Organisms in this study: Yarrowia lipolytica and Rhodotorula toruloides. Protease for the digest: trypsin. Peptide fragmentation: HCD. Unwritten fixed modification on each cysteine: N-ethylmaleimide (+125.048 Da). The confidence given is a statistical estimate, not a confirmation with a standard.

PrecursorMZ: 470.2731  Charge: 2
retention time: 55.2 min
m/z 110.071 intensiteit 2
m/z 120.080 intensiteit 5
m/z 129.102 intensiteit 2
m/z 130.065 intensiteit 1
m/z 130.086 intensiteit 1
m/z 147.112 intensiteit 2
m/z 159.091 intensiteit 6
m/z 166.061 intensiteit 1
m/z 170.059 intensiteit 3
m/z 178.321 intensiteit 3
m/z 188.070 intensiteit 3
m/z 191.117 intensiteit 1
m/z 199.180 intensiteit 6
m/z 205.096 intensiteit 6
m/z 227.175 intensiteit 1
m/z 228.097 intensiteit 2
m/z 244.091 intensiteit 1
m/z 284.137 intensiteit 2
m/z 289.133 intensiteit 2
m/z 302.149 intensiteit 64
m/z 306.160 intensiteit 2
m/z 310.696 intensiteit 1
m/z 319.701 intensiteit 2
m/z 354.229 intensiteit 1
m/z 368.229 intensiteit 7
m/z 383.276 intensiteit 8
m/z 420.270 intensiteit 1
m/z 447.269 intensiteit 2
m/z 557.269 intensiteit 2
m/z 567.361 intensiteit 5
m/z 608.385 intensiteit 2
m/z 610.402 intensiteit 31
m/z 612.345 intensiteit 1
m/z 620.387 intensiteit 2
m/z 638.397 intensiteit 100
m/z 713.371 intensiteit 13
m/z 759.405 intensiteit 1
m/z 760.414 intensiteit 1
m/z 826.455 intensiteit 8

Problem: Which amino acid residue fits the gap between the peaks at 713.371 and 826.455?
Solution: The residue mass of leucine or isoleucine (L/I) is 113.084, which matches the gap of 113.084.

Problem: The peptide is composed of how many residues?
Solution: Length: 8 residues.

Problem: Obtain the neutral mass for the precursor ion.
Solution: Neutral mass: 938.532 Da; formula: (m/z − 1.00728) × 2.

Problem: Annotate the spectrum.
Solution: [(205.096, "y1 +W"), (302.149, "y2 +P"), (557.269, "y5 +PSA"), (713.371, "y6 +R"), (826.455, "y7 +L"), (227.175, "b2 +IL"), (383.276, "b3 +R"), (567.361, "b5 +PS"), (638.397, "b6 +A"), (319.701, "b6 2+"), (368.229, "b7 2+ +P"), (284.137, "y2-H2O"), (620.387, "b6-H2O"), (310.696, "b6-H2O 2+"), (199.180, "a2"), (610.402, "a6"), (159.091, "immonium W")]

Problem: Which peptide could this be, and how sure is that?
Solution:
  ILRPSAPW, 0.99

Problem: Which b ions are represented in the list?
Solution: b2, b3, b5, b6 and b7.

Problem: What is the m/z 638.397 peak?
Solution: m/z 638.397 = b6; the first 6 residues (ILRPSA), charge 1+.